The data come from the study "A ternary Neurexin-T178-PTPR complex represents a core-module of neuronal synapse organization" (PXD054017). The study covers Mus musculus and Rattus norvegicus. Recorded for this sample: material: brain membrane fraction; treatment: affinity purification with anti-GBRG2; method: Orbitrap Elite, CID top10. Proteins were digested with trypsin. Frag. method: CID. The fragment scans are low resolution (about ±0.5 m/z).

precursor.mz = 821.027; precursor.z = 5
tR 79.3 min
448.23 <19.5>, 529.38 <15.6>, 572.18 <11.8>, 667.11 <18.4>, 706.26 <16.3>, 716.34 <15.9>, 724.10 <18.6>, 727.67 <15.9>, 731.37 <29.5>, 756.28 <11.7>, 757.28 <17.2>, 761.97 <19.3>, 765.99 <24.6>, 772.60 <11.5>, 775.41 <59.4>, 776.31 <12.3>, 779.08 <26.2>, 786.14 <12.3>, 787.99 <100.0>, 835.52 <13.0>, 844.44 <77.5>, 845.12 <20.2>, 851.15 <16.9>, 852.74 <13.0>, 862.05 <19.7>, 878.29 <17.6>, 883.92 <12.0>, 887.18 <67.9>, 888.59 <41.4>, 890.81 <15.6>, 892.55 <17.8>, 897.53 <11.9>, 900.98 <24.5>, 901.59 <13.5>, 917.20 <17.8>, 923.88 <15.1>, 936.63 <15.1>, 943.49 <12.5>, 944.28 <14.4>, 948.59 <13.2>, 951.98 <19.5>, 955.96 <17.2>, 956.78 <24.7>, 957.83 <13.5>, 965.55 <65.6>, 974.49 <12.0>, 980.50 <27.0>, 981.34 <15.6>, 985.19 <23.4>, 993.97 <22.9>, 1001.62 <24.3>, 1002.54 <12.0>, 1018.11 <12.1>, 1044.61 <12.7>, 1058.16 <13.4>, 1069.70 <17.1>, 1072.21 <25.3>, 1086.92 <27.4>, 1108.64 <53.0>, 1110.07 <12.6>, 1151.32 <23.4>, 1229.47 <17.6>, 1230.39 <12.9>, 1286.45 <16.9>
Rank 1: TGVAC[Carbamidomethyl]SVSQAQKDELILEGNDIELVSNSAALIQQATTVK
ID confidence: confident
Modifications: carbamidomethylation on C5
Chemical formula: C173H294N48O64S
Monoisotopic mass: 4100.0947 Da
Explained intensity: 50%
Cleavages seen: 14 of 38
Measured neutral mass: 4100.099 Da
Order not fixed by the main ion series: T1-E14, N20-D21, V25-A30, Q33-A35, T36-K39
Fragment annotation:
448.23 <19.5> (y4), 529.38 <15.6> (?), 572.18 <11.8> (?), 667.11 <18.4> (?), 706.26 <16.3> (?), 716.34 <15.9> (?), 724.10 <18.6> (?), 727.67 <15.9> (?), 731.37 <29.5> (b14++), 756.28 <11.7> (?), 757.28 <17.2> (?), 761.97 <19.3> (?), 765.99 <24.6> (?), 772.60 <11.5> (?), 775.41 <59.4> (y7), 776.31 <12.3> (y7 isotope), 779.08 <26.2> (?), 786.14 <12.3> (?), 787.99 <100.0> (b15++), 835.52 <13.0> (?), 844.44 <77.5> (b16++), 845.12 <20.2> (?), 851.15 <16.9> (?), 852.74 <13.0> (?), 862.05 <19.7> (?), 878.29 <17.6> (?), 883.92 <12.0> (?), 887.18 <67.9> (y17++), 888.59 <41.4> (y8), 890.81 <15.6> (?), 892.55 <17.8> (?), 897.53 <11.9> (?), 900.98 <24.5> (b17++), 901.59 <13.5> (?), 917.20 <17.8> (?), 923.88 <15.1> (?), 936.63 <15.1> (?), 943.49 <12.5> (b10-H2O or y18++), 944.28 <14.4> (?), 948.59 <13.2> (?), 951.98 <19.5> (?), 955.96 <17.2> (?), 956.78 <24.7> (?), 957.83 <13.5> (?), 965.55 <65.6> (b18++), 974.49 <12.0> (?), 980.50 <27.0> (?), 981.34 <15.6> (?), 985.19 <23.4> (?), 993.97 <22.9> (b19++), 1001.62 <24.3> (y9), 1002.54 <12.0> (y9 isotope), 1018.11 <12.1> (?), 1044.61 <12.7> (?), 1058.16 <13.4> (y20++), 1069.70 <17.1> (?), 1072.21 <25.3> (?), 1086.92 <27.4> (y21++), 1108.64 <53.0> (b21++), 1110.07 <12.6> (?), 1151.32 <23.4> (y22++), 1229.47 <17.6> (b23++), 1230.39 <12.9> (?), 1286.45 <16.9> (b24++)